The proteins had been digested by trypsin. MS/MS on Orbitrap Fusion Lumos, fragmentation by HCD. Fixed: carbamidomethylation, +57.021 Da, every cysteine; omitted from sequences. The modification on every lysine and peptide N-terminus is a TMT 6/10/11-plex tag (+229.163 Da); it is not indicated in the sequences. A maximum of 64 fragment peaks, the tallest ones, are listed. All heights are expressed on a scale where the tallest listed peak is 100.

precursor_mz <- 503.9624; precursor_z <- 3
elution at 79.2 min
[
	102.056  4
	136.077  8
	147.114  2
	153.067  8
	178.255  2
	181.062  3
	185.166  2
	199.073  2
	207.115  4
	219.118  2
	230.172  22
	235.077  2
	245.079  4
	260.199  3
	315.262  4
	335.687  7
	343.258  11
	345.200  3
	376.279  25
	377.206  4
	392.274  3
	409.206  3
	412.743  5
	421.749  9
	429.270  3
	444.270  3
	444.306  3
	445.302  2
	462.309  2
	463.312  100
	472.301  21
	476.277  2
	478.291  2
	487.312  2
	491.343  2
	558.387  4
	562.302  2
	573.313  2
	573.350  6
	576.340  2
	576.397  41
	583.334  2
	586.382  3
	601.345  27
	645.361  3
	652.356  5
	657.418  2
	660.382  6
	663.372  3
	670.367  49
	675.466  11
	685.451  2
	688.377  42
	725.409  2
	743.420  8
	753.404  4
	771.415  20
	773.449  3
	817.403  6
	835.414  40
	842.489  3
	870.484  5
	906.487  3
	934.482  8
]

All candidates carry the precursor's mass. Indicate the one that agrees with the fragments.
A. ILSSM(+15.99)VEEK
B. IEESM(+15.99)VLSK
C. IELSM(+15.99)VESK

Pick B, IEESM(+15.99)VLSK. Compare the matched b and y ions: 2 for A, 10 for B and 4 for C.

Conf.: near certain
Explained peaks: 376.279 y1, 463.312 y2, 576.397 y3, 675.466 y4, 343.258 b1, 472.301 b2, 601.345 b3, 688.377 b4, 835.414 b5, 934.482 b6, 445.302 y2-H2O, 558.387 y3-H2O, 583.334 b3-H2O, 670.367 b4-H2O, 771.415 b5-CH4SO, 817.403 b5-H2O, 870.484 b6-CH4SO, 315.262 a1, 444.306 a2, 573.350 a3, 660.382 a4, 906.487 a6, 235.077 internal SM(+15.99), 102.056 immonium E, 230.172 intact tag